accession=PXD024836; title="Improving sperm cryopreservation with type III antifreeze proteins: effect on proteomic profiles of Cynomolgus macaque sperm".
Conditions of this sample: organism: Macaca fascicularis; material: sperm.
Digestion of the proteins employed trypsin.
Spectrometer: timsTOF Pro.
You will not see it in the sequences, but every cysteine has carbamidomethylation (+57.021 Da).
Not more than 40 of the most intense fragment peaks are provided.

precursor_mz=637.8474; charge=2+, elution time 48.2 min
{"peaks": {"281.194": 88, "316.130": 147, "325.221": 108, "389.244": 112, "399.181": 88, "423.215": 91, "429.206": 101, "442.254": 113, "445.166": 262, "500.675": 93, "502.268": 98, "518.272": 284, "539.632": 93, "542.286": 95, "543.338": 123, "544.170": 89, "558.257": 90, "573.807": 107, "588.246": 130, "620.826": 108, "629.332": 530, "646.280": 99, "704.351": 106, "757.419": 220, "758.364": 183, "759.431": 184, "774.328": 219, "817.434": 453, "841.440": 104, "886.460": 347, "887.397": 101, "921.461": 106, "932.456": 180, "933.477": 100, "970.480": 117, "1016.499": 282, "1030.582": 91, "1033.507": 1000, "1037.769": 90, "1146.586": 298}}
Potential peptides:
1. KLTDIWEELK 0.99
Mods: none; Elemental formula: C59H95N13O18; Mass error: -9.1 ppm; Observed mass: 1273.680 Da
Peak labels: 325.221 -> b3-H2O; 389.244 -> y3; 429.206 -> internal IWE; 445.166 -> internal WEE; 518.272 -> y4; 573.807 -> y9²⁺; 629.332 -> parent-NH3²⁺; 704.351 -> y5; 757.419 -> b6; 817.434 -> y6; 886.460 -> b7; 932.456 -> y7; 1016.499 -> y8-NH3; 1033.507 -> y8; 1146.586 -> y9